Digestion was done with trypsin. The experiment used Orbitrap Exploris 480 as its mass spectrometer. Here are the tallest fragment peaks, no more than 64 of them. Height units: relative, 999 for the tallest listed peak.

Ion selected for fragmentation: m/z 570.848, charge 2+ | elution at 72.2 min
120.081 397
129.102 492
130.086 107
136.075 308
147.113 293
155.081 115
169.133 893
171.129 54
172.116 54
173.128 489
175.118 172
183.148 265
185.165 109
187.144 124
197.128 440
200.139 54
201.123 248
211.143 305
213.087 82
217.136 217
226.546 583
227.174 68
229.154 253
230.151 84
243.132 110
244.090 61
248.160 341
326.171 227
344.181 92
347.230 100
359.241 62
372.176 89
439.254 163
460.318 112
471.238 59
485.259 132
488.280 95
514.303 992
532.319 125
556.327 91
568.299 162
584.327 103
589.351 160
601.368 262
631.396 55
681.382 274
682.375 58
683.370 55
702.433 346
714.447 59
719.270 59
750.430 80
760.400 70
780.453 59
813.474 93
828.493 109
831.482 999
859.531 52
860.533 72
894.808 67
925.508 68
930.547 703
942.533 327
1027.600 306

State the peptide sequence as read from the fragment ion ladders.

The precursor sits at m/z 570.848 with charge 2+, so the neutral mass is 1139.681 Da.

y series, C-terminal end first, starting from the mass of water plus a proton (19.018):
y1 147.113: +128.095 = K
y2 248.160: +101.047 = T
y3 347.230: +99.070 = V
y4 460.318: +113.088 = L/I
y5 589.351: +129.033 = E
y6 702.433: +113.082 = L/I
y7 831.482: +129.049 = E
y8 930.547: +99.065 = V
y9 1027.600: +97.053 = P
Whole peptide (MH+) minus the last y ion: 113.09 = L/I

b-ion ladder, read starting at the N-terminus, from a single proton (1.007):
b2 211.143: +210.136 = tentatively L/I + P, order unknown
b4 439.254: +228.111 = tentatively D + L/I, or E + V, or M + P, order unknown
b6 681.382: +242.128 = tentatively E + L/I, or K + N, order unknown

Sequence matched: IPVELELVTK (theoretical mass 1139.680 Da). Note that the steps do not separate L from I.

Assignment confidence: 0.99
Annotated peaks: 831.482: y7, 514.303: y9^2+, 169.133: PV-CO internal, 930.547: y8, 129.102: y1-H2O, 173.128: VT-CO internal, 197.128: PV internal, 702.433: y6, 248.160: y2, 1027.600: y9, 211.143: b2, 147.113: y1, 681.382: b6, 183.148: a2, 201.123: VT internal, 326.171: PVE internal, 439.254: b4, 568.299: PVELE internal, 589.351: y5, 485.259: ELEL internal, 460.318: y4, 243.132: EL internal, 130.086: y1-NH3, 347.230: y3, 813.474: y7-H2O, 372.176: ELE internal, 230.151: y2-H2O